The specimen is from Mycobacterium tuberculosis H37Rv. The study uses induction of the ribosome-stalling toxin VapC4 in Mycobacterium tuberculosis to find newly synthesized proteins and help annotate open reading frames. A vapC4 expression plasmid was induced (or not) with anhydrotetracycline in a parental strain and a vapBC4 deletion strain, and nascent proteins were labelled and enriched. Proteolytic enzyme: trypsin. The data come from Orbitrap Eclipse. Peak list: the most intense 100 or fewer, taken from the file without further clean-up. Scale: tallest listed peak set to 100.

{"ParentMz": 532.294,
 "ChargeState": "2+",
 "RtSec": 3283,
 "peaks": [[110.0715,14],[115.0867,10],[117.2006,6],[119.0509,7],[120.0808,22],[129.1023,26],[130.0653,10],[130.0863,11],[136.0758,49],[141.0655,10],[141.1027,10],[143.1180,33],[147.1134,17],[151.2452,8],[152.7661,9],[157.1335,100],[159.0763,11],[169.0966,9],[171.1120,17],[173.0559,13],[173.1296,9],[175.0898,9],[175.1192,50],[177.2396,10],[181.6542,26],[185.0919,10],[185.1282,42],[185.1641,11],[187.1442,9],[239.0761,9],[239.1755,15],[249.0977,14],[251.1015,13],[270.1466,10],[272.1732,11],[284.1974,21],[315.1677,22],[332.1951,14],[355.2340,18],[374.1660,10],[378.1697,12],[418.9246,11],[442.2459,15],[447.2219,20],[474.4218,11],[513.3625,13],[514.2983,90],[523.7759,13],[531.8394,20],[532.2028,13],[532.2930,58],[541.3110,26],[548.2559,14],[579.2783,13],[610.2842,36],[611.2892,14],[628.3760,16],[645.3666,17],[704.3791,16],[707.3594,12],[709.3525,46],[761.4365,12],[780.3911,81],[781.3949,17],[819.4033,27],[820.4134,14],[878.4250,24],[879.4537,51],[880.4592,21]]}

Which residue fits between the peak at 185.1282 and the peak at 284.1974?
Gap 99.0692: valine (V), residue mass 99.0684.

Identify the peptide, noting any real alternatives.
ALVAVYDQGK 99%

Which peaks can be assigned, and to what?
129.10 [y1-H2O]; 130.09 [y1-NH3]; 136.08 [imm. Y]; 143.12 [int VA-CO]; 147.11 [y1]; 157.13 [a2]; 171.11 [int VA]; 185.13 [b2]; 284.20 [b3]; 315.17 [y3-NH3]; 332.20 [y3]; 355.23 [b4]; 378.17 [int VYD]; 447.22 [y4]; 523.78 [p-NH3^2]; 532.29 [p^2]; 610.28 [y5]; 611.29 [y5 M+1]; 709.35 [y6]; 780.39 [y7]; 781.39 [y7 M+1]; 879.45 [y8]; 880.46 [y8 M+1]

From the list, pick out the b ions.
b2, b3 and b4.

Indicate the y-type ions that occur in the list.
y1, y3, y4, y5, y6, y7 and y8.

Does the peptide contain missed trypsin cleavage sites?
No site was missed.

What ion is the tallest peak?
m/z 157.1335 is due to a2, that is, the first 2 residues (AL), charge 1+, minus CO.